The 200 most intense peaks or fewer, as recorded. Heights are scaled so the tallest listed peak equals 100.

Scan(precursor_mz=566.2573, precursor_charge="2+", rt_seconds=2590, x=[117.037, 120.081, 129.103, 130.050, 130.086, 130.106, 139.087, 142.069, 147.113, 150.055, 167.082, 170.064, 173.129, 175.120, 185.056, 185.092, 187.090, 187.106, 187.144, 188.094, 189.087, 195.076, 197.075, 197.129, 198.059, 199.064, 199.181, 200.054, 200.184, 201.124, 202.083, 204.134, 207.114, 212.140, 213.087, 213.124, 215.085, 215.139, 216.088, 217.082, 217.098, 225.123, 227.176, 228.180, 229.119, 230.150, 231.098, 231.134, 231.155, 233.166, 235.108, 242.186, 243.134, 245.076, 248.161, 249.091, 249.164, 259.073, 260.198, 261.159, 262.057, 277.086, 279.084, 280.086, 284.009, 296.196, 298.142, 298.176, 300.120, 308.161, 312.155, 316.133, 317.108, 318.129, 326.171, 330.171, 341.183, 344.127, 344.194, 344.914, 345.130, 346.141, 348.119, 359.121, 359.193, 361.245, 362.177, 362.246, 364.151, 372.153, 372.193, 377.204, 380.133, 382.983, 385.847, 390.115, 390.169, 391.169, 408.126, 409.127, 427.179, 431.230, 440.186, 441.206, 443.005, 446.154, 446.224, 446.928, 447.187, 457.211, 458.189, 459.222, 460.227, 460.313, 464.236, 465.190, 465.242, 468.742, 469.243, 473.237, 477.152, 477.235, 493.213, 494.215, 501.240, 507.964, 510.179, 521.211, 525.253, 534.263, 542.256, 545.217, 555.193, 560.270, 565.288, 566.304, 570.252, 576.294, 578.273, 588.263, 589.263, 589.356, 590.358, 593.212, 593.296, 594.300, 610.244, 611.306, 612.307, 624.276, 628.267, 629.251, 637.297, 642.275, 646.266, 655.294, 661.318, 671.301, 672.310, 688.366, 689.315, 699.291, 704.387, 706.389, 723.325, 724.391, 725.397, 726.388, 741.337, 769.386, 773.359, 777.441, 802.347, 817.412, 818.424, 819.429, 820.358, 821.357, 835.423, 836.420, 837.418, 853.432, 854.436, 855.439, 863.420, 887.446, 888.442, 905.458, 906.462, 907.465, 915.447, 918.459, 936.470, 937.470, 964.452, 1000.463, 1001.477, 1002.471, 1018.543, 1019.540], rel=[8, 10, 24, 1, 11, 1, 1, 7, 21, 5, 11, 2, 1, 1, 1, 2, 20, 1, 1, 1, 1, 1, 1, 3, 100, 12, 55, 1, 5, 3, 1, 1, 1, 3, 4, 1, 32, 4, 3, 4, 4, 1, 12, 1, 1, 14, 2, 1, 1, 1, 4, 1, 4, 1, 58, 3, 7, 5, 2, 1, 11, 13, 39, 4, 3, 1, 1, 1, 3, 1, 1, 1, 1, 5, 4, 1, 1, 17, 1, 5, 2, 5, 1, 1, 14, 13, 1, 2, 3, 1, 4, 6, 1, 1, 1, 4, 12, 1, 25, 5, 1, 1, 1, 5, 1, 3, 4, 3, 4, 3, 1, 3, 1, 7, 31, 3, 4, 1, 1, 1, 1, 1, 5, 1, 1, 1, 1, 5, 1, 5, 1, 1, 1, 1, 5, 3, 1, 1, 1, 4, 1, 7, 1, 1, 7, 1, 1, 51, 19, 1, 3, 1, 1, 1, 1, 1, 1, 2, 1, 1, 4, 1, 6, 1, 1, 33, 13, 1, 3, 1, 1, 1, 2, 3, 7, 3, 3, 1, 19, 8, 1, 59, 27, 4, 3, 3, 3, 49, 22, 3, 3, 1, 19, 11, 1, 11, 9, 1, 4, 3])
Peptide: MM[+15.9949]EIFSETK
Estimated confidence: very likely, 95%
PTMs: oxidation on M2
Intensity explained: 57%
Protein match: Meiotic nuclear division protein 1 homolog (MND1, Q9BWT6)
Taxon: Homo sapiens
Annotated peaks: imm F (120.081) | y1-H2O (129.103) | y1-NH3 (130.086) | y1-H2O iso1 (130.106) | y1 (147.113) | internal SE-CO (189.087) | internal FS-CO (207.114) | internal ET-H2O (213.087) | b2-CH4SO (215.085) | internal EI-CO (215.139) | b2-CH4SO iso1 (216.088) | internal SE (217.082) | internal FS-H2O (217.098) | internal EI-H2O (225.123) | y2-H2O (230.150) | internal ET (231.098) | y2-NH3 (231.134) | y2-H2O iso1 (231.155) | internal IF-CO (233.166) | internal FS (235.108) | internal EI (243.134) | y2 (248.161) | internal M[+15.9949]E-CO (249.091) | y2 iso1 (249.164) | internal M[+15.9949]E-H2O (259.073) | internal IF (261.159) | internal M[+15.9949]E (277.086) | b2 (279.084) | b2 iso1 (280.086) | internal SET-H2O (300.120) | internal SET (318.129) | b3-CH4SO (344.127) | b3-CH4SO iso1 (345.130) | internal FSE-H2O (346.141) | y3-H2O (359.193) | internal FSE (364.151) | y3 (377.204) | a3 (380.133) | b3-H2O (390.115) | internal M[+15.9949]EI (390.169) | internal M[+15.9949]EI iso1 (391.169) | b3 (408.126) | b3 iso1 (409.127) | y4-H2O (446.224) | b4-CH4SO (457.211) | y4 (464.236) | y4 iso1 (465.242) | internal EIFS (477.235) | a4 (493.213) | a4 iso1 (494.215) | b4 (521.211) | prec-CH4SO++ (534.263) | y5-H2O (593.296) | y5-H2O iso1 (594.300) | y5 (611.306) | y5 iso1 (612.307) | y6 (724.391) | y6 iso1 (725.397) | b7-CH4SO (820.358) | b7-CH4SO iso1 (821.357) | y7-H2O (835.423) | y7-H2O iso1 (836.420) | y7-H2O iso2 (837.418) | y7 (853.432) | y7 iso1 (854.436) | y7 iso2 (855.439) | y8-CH4SO (936.470) | y8-CH4SO iso1 (937.470) | y8 (1000.463)

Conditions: Sample source (organism): Homo sapiens. The digestion used trypsin. These are HCD spectra.